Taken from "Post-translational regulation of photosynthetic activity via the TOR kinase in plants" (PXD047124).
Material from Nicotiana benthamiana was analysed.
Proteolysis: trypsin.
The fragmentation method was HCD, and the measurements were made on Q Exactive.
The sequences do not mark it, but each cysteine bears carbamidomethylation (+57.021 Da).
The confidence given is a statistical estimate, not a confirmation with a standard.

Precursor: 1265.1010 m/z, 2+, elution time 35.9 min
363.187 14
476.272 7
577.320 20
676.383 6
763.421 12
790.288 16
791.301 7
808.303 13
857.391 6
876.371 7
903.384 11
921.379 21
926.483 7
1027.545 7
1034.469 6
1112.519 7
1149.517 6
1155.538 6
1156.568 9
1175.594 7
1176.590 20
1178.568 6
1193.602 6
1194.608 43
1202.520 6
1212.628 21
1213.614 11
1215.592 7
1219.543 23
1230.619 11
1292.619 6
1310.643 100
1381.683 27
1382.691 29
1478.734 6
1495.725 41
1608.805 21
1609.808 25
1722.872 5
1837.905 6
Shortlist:
#1 ISM(ox)SEEDLLNAPGETYSVTLSEK	0.99
Modified residues: oxidation on M3
Chemical formula: C107H173N25O43S
Monoisotopic mass: 2528.1840 Da
Explained intensity: 72%
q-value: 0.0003
Protein match: Plastocyanin (LOC104222137, A0A1U7WBN2)
Position in protein: 123-145
Neutral mass: 2528.187 Da
Residues whose order the peaks leave open: I1-D7, S21-K23
Explained peaks: 363.187 y3 | 476.272 y4 | 577.320 y5 | 676.383 y6 | 763.421 y7 | 790.288 b7-H2O | 808.303 b7 | 857.391 b8-CH4SO | 903.384 b8-H2O | 921.379 b8 | 926.483 y8 | 1027.545 y9 | 1034.469 b9 | 1156.568 y10 | 1202.520 b11-NH3 | 1213.614 y11 | 1219.543 b11 | 1292.619 y12-H2O | 1310.643 y12 | 1381.683 y13 | 1382.691 y13 isotope | 1495.725 y14 | 1608.805 y15 | 1609.808 y15 isotope